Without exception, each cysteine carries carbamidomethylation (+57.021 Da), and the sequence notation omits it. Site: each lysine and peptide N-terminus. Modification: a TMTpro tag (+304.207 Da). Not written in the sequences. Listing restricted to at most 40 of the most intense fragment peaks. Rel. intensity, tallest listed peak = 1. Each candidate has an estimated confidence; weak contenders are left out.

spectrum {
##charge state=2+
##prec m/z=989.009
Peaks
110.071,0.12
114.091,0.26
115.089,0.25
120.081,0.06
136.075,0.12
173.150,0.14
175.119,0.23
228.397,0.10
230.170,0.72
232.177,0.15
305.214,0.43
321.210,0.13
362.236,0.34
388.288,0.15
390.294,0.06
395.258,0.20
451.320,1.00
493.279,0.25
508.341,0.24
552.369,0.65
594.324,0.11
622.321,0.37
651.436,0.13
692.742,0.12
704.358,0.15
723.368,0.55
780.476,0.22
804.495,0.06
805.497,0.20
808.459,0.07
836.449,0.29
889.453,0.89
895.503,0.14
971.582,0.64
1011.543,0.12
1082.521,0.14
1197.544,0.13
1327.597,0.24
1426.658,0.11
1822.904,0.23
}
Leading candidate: GMETIMDDEVTK
Est. probability: 0.99
Modified residues: only the fixed ones | Elemental formula: C71[13C]14H143N15[15N]4O29S2 | Calculated mass: 1976.0092 Da | Cleavages seen: 10 of 11
Ions assigned:
305.214	tag ion
362.236	b1
451.320	y1
493.279	b2
552.369	y2
594.324	a3
622.321	b3
651.436	y3
723.368	b4
780.476	y4
808.459	a5
836.449	b5
895.503	y5
1082.521	b7
1197.544	b8

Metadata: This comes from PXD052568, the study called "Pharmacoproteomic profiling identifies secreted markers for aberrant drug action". The sample is from Homo sapiens. The digest was prepared with trypsin.